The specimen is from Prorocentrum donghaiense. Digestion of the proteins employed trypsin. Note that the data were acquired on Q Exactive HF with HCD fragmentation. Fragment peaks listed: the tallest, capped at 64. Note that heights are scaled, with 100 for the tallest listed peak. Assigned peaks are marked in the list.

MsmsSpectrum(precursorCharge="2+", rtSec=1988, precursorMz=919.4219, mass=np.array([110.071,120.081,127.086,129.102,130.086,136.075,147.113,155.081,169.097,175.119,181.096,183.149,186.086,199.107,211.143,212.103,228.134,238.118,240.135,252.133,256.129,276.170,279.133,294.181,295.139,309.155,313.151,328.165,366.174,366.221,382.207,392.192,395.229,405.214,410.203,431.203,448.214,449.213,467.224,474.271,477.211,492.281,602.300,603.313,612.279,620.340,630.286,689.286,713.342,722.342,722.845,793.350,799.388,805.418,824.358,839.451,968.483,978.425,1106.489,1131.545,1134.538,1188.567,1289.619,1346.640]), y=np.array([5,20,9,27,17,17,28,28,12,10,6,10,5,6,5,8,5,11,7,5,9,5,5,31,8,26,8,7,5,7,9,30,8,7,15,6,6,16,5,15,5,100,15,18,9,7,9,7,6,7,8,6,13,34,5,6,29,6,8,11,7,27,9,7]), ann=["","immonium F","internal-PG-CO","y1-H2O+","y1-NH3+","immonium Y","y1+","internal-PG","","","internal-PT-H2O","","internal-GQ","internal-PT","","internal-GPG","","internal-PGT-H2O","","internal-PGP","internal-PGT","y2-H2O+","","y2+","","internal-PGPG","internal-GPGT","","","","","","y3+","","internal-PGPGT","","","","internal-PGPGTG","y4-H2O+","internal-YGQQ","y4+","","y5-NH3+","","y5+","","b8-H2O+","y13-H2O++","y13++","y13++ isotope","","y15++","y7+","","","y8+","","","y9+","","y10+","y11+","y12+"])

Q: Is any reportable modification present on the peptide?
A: Yes. What should be reported: cyclisation to pyroglutamate on the N-terminus.

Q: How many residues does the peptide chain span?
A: It has 17 residues.

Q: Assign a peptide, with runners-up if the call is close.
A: [Gln->pyro-Glu]-QEPGPGTGYYGQQPTFK
Probability correct: 99%

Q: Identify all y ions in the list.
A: y1, y2, y3, y4, y5, y7, y8, y9, y10, y11, y12, y13 and y15.

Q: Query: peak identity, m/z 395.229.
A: m/z: 395.229 | Ion: y3+ | Description: the last 3 residues (TFK), charge 1+